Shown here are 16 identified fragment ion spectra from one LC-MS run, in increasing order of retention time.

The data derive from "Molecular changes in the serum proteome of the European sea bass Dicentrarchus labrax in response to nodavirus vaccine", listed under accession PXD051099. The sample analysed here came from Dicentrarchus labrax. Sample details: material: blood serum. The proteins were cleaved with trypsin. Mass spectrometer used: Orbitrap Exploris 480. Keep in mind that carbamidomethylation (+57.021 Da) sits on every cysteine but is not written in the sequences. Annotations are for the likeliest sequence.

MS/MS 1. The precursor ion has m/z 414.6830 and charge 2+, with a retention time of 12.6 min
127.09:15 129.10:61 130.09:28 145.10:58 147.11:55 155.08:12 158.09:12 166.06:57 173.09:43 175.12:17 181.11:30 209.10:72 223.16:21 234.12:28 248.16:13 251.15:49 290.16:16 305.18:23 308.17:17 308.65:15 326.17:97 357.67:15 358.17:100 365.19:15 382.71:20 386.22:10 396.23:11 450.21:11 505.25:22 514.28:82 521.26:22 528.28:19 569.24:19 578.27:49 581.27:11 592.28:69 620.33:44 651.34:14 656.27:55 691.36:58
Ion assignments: y1+ at 147.11, y3+ at 365.19, y5+ at 569.24, y6+ at 656.27, b2+ at 173.09, y1-H2O+ at 129.10, y1-NH3+ at 130.09, y5-CH4SO+ at 505.25, y6-CH4SO+ at 592.28, b2-H2O+ at 155.08, a2+ at 145.10
Best match: ATSGM(ox)AM(ox)K
Certainty: high
Formula: C31H57N9O13S2 | Intensity explained: 32% | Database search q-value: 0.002 | Source protein: Cystatin fetuin-B-type domain-containing protein (A0A8P4G3X5)
Probable second peptide in the scan: HAVSEGTK (2+), giving b2+ at 209.10, y2+ at 248.16, y3+ at 305.18, b3+ at 308.17, y5+ at 521.26, b6+ at 581.27, y6+ at 620.33, y7+ at 691.36

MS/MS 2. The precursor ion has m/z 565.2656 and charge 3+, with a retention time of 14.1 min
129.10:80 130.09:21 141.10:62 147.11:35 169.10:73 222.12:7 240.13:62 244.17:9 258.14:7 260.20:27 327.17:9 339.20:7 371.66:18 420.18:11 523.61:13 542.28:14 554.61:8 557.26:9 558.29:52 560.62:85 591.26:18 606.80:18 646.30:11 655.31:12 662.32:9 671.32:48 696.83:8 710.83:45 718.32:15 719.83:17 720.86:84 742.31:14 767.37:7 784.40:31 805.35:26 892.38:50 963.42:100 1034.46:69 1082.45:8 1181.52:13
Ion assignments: y8+ at 784.40, b6+ at 742.31, b6++ at 371.66, b7++ at 420.18, b11+ at 1181.52, b11++ at 591.26, y8-NH3+ at 767.37, b8-H2O+ at 892.38
Best match: HRSCSNPAPSSSPPGR
Certainty: fairly high
Formula: C67H108N26O24S | Intensity explained: 13% | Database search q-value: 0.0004

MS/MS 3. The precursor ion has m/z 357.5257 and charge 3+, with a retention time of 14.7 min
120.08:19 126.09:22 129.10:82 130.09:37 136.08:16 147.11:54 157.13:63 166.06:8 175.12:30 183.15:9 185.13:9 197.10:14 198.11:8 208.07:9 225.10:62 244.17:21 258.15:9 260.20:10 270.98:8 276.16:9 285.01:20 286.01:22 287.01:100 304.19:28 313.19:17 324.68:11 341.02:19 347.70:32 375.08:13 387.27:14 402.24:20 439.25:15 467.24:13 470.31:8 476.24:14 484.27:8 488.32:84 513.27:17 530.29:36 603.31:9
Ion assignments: y1+ at 147.11, y2+ at 276.16, y4+ at 476.24, b3+ at 467.24, y1-H2O+ at 129.10, y1-NH3+ at 130.09, y2-H2O+ at 258.15, b5-H2O++ at 324.68, a3+ at 439.25, imm F at 120.08, imm Y at 136.08
Best match: RFYKAEEK
Certainty: high
Formula: C49H75N13O14 | Intensity explained: 28% | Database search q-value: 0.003 | Source protein: Vitellogenin domain-containing protein (apobb.1, A0A8C4GX89)

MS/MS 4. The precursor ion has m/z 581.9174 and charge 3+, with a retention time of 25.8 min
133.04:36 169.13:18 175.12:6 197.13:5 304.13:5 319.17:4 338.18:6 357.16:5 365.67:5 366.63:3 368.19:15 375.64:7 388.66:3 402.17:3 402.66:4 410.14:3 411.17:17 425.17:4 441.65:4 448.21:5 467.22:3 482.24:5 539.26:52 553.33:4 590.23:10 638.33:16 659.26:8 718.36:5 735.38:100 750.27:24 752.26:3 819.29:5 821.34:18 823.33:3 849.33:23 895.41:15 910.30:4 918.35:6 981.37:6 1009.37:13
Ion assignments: y1+ at 175.12, y3+ at 319.17, y4+ at 482.24, y5+ at 539.26, y6+ at 638.33, y7+ at 735.38, y7++ at 368.19, y8+ at 895.41, y8++ at 448.21, b5+ at 590.23, b6+ at 750.27, b6++ at 375.64, b7+ at 849.33, b7++ at 425.17, b8+ at 1009.37, b6-H2O++ at 366.63, a7+ at 821.34, a8+ at 981.37, int PV-CO at 169.13, int PV at 197.13, int VCP at 357.16, imm C(cam) at 133.04
Best match: GTRCDCVCPVGYSGR
Certainty: high
Formula: C68H110N24O24S3 | Intensity explained: 81% | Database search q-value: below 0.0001

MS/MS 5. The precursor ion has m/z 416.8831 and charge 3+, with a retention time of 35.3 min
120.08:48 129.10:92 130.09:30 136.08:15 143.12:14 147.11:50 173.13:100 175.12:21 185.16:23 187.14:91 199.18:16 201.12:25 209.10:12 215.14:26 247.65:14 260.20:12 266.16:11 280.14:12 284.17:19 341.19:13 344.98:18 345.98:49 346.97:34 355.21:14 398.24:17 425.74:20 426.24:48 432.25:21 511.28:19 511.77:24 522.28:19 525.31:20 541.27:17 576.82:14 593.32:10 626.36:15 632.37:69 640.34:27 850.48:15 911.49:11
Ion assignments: y1+ at 147.11, b4+ at 522.28, b5+ at 593.32, y1-H2O+ at 129.10, y1-NH3+ at 130.09, imm F at 120.08
Best match: FRAFASSTSFK
Certainty: fairly high
Formula: C58H85N15O16 | Intensity explained: 22% | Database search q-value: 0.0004 | Source protein: Complement component c3b, tandem duplicate 1 (LOC127354096, A0A8C4GSL5)

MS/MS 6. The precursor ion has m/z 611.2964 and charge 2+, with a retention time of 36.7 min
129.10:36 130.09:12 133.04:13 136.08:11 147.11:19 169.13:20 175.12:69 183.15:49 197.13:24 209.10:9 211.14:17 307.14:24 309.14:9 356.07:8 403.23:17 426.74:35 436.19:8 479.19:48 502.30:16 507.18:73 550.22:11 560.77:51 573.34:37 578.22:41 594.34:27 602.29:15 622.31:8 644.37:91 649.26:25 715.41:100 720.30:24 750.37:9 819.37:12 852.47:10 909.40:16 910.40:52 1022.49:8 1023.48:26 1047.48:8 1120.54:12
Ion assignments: y1+ at 175.12, y3+ at 403.23, y4+ at 502.30, y5+ at 573.34, b5+ at 649.26, b6+ at 720.30, b7+ at 819.37, b9+ at 1047.48, p-H2O++ at 602.29
Best match: KM(ox)EDEAVLDR
Certainty: fairly high
Formula: C49H84N14O20S | Intensity explained: 20% | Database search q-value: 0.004 | Source protein: Anion exchange protein (slc4a4a, A0A8C4NZ75)

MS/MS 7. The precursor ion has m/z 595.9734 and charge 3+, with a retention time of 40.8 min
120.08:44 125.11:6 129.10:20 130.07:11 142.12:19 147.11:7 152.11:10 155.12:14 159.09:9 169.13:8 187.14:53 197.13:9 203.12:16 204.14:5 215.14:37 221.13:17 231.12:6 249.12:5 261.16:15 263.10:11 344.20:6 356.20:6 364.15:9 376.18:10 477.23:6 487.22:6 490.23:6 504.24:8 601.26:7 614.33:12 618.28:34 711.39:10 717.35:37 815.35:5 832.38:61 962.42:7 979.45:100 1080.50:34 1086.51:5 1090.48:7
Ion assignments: y1+ at 147.11, y2+ at 204.14, y3++ at 152.11, y11+ at 1086.51, b2+ at 231.12, y1-H2O+ at 129.10, a2+ at 203.12
Best match: VMEVIKEGNDDVGPVGK
Certainty: fairly high
Formula: C76H128N20O27S | Intensity explained: 10% | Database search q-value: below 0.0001 | Source protein: Complement component c3-1 (C3, F8R8R0)

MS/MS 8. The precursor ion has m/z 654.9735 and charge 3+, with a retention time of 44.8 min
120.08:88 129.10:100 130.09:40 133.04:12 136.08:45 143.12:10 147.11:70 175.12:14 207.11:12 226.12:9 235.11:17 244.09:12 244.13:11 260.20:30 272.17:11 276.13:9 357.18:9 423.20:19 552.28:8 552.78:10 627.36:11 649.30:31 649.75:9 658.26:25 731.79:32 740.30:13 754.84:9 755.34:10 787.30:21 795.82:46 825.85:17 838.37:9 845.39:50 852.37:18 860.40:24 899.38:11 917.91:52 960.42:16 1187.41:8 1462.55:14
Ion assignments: y1+ at 147.11, y2+ at 260.20, y13++ at 860.40, y14++ at 917.91, b2+ at 244.13, b10++ at 658.26, b11++ at 731.79, b12++ at 795.82, b13++ at 852.37, y1-H2O+ at 129.10, y1-NH3+ at 130.09, b2-H2O+ at 226.12, b10-NH3++ at 649.75, b12-NH3++ at 787.30, p-NH3+++ at 649.30, int FQ at 276.13, int YFQL at 552.28, imm F at 120.08, imm C(cam) at 133.04, imm Y at 136.08
Best match: KDTCERDCSYFQLIK
Certainty: high
Formula: C83H131N23O28S2 | Intensity explained: 70% | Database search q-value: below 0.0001 | Source protein: Integrin beta (LOC127368572, A0A8P4KS23)

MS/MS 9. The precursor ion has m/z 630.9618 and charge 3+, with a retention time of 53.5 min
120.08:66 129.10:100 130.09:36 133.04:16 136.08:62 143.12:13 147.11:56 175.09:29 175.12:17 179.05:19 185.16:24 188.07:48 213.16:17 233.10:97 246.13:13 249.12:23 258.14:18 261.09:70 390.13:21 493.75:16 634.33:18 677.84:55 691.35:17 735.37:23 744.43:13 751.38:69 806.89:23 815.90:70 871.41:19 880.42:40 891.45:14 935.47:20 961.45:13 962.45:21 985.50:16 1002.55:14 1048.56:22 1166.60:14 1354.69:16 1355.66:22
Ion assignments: y1+ at 147.11, y4++ at 246.13, y6+ at 735.37, y9+ at 1166.60, y10++ at 634.33, y11+ at 1354.69, y11++ at 677.84, y12++ at 751.38, y13++ at 815.90, y14++ at 880.42, b2+ at 261.09, b3+ at 390.13, y1-H2O+ at 129.10, y1-NH3+ at 130.09, y2-H2O+ at 258.14, y13-H2O++ at 806.89, y14-H2O++ at 871.41, a2+ at 233.10, int TF at 249.12, imm F at 120.08
Best match: MEEFSTFQRPFSQEK
Certainty: high
Formula: C84H123N21O27S | Intensity explained: 66% | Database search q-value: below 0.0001

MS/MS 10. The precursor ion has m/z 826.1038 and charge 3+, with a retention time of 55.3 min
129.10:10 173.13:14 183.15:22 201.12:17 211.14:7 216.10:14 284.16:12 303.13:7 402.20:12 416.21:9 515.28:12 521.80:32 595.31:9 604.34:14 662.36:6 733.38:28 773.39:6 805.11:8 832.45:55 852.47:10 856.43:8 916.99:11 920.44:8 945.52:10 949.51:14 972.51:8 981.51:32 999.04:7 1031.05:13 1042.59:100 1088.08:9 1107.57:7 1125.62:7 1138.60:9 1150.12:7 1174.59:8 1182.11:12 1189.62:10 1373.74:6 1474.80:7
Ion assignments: y5+ at 604.34, y6+ at 733.38, y7+ at 832.45, y9+ at 1042.59, y9++ at 521.80, y10+ at 1189.62, y10++ at 595.31, y12+ at 1373.74, y13+ at 1474.80, y15++ at 852.47, y16++ at 916.99, y17++ at 981.51, y18++ at 1031.05, y19++ at 1088.08, y20++ at 1138.60, y21++ at 1182.11, b2+ at 201.12, b4+ at 416.21, b5+ at 515.28, b11+ at 1174.59, y1-H2O+ at 129.10, y17-CH4SO++ at 949.51, y17-H2O++ at 972.51, y18-CH4SO++ at 999.04, b3-H2O+ at 284.16, a2+ at 173.13, int PI-CO at 183.15, int PI at 211.14, int TN at 216.10, int STN at 303.13, int STNV at 402.20
Best match: ISTNVEETKTALM(ox)PIVESVRDK
Certainty: high
Formula: C105H182N28O38S | Intensity explained: 89% | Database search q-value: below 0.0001 | Source protein: Apolipoprotein A-I (LOC127362115, A0A8P4GDQ8)

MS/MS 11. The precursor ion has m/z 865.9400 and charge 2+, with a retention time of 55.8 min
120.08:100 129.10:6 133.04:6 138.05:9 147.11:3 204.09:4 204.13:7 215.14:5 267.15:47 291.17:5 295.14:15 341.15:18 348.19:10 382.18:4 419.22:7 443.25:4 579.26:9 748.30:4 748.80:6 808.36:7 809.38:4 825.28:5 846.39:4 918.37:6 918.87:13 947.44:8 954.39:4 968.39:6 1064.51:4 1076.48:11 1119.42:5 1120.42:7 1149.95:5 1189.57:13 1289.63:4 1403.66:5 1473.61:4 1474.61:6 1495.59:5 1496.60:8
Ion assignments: y7+ at 846.39, y8+ at 947.44, y9+ at 1076.48, y10+ at 1189.57, y12+ at 1403.66, b2+ at 215.14, b4+ at 443.25, imm C(cam) at 133.04
Best match: LTIDVLETSCHVTSR
Certainty: fairly high
Formula: C72H123N21O26S | Intensity explained: 14% | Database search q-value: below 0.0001

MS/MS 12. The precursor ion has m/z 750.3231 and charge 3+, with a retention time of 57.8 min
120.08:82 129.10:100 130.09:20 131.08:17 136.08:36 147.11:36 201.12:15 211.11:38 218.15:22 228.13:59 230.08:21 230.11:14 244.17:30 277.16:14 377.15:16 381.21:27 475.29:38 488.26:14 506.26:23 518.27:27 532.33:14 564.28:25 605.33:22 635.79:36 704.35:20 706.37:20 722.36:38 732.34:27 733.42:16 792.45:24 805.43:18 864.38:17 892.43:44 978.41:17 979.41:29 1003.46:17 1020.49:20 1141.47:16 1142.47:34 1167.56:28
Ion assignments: y1+ at 147.11, y2+ at 218.15, y3+ at 381.21, y4+ at 518.27, y5+ at 704.35, y7+ at 892.43, y8+ at 1020.49, y9+ at 1167.56, b2+ at 228.13, y1-H2O+ at 129.10, y1-NH3+ at 130.09, y2-NH3+ at 201.12, y8-NH3+ at 1003.46, b2-NH3+ at 211.11, int ND at 230.08, int NDF at 377.15, imm F at 120.08, imm Y at 136.08
Best match: VQNDFSDEM(ox)FQSTWHYAK
Certainty: high
Formula: C100H137N25O33S | Intensity explained: 56% | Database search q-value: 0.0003 | Source protein: Complement component C7 (c7a, A0A8C4GTQ5)

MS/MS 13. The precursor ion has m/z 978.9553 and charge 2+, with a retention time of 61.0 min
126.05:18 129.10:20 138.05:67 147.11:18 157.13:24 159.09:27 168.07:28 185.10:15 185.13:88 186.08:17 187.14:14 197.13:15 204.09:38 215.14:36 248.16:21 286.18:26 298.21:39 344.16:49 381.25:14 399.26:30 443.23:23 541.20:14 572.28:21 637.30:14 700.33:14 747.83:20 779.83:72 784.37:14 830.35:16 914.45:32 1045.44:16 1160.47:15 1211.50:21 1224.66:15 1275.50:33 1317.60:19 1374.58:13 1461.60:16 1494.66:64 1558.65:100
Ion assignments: y1+ at 147.11, y2+ at 248.16, y6+ at 637.30, y7+ at 784.37, y9+ at 1045.44, y10+ at 1160.47, y11+ at 1275.50, y12+ at 1374.58, y13+ at 1461.60, y14+ at 1558.65, y14++ at 779.83, y15++ at 830.35, b2+ at 185.13, b3+ at 298.21, b4+ at 399.26, y1-H2O+ at 129.10, y11-CH4SO+ at 1211.50, y14-CH4SO+ at 1494.66, y14-CH4SO++ at 747.83, b4-H2O+ at 381.25, a2+ at 157.13, int LT-CO at 187.14, int LT-H2O at 197.13, int LT at 215.14, int ALT at 286.18
Best match: IALTPSVDDNM(ox)FCTGATK
Certainty: high
Formula: C82H133N21O30S2 | Intensity explained: 66% | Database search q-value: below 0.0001 | Source protein: Haptoglobin (hp, A0A1Z1ED57)

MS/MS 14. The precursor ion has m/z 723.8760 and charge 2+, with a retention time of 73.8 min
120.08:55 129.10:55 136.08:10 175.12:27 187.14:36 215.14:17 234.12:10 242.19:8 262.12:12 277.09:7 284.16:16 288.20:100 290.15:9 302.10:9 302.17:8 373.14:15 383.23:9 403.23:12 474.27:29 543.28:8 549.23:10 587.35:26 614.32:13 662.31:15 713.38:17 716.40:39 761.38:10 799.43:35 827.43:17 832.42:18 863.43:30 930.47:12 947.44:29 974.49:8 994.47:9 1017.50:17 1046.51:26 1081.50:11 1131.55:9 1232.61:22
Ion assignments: y1+ at 175.12, y2+ at 290.15, y5+ at 549.23, y6+ at 662.31, y7+ at 761.38, y8+ at 832.42, y9+ at 947.44, y10+ at 1046.51, y12+ at 1232.61, b2+ at 215.14, b3+ at 302.17, b3-H2O+ at 284.16, b4-H2O+ at 383.23, a2+ at 187.14
Best match: TLSVVDAVISGDDR
Certainty: high
Formula: C60H103N17O24 | Intensity explained: 31% | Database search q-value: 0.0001
Probable second peptide in the scan: LKDADAVNFNSMM(ox)EIADLR (3+), giving b2+ at 242.19, y2+ at 288.20, y3+ at 403.23, y4+ at 474.27, b5+ at 543.28, y5+ at 587.35, b6+ at 614.32, b7+ at 713.38, y6+ at 716.40, b8+ at 827.43, y7+ at 863.43, b9+ at 974.49, y8+ at 994.47, y9+ at 1081.50

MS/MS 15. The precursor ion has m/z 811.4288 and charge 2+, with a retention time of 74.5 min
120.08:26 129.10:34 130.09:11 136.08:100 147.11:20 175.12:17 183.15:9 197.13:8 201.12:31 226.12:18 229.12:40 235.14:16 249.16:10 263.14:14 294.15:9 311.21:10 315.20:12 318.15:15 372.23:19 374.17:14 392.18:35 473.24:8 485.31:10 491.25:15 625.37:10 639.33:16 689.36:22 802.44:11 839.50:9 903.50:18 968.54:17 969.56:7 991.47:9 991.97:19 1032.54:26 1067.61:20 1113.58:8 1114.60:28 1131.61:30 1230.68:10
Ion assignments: y1+ at 147.11, y3+ at 315.20, y4+ at 372.23, y5+ at 485.31, y7+ at 689.36, y8+ at 802.44, y9+ at 903.50, y10+ at 1032.54, y11+ at 1131.61, y12+ at 1230.68, b2+ at 229.12, b3+ at 392.18, b4+ at 491.25, y1-H2O+ at 129.10, y1-NH3+ at 130.09, y7-CH4SO+ at 625.37, y9-CH4SO+ at 839.50, y10-CH4SO+ at 968.54, y11-CH4SO+ at 1067.61, b3-H2O+ at 374.17, b4-H2O+ at 473.24, a2+ at 201.12, int GPA at 226.12, int VY-CO at 235.14, int VY at 263.14, imm Y at 136.08
Best match: EVYVVETLGM(ox)IGPAK
Certainty: high
Formula: C73H120N16O23S | Intensity explained: 75% | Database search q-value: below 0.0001 | Source protein: Integrin beta (LOC127368572, A0A8P4KA38)

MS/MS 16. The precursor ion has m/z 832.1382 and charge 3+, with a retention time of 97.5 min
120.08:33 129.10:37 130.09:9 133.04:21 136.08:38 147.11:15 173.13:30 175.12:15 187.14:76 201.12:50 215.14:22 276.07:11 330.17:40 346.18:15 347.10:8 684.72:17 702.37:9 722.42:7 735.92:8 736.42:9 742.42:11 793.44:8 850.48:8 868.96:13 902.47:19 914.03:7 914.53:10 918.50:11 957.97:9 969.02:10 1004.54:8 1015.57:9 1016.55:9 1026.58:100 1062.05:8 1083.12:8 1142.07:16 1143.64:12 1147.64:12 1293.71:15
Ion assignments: y1+ at 175.12, y14++ at 735.92, y15++ at 793.44, y17++ at 914.03, y19++ at 1026.58, y20++ at 1083.12, y20+++ at 722.42, y21++ at 1147.64, b2+ at 201.12, b3+ at 330.17, a2+ at 173.13, y14++ isotope at 736.42, y17++ isotope at 914.53
Best match: SLEIPQKLDAARDLVNLVLSSGR
Certainty: fairly high
Formula: C108H188N32O35 | Intensity explained: 40% | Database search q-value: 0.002 | Source protein: Vitellogenin domain-containing protein (apobb.1, A0A8C4GX89)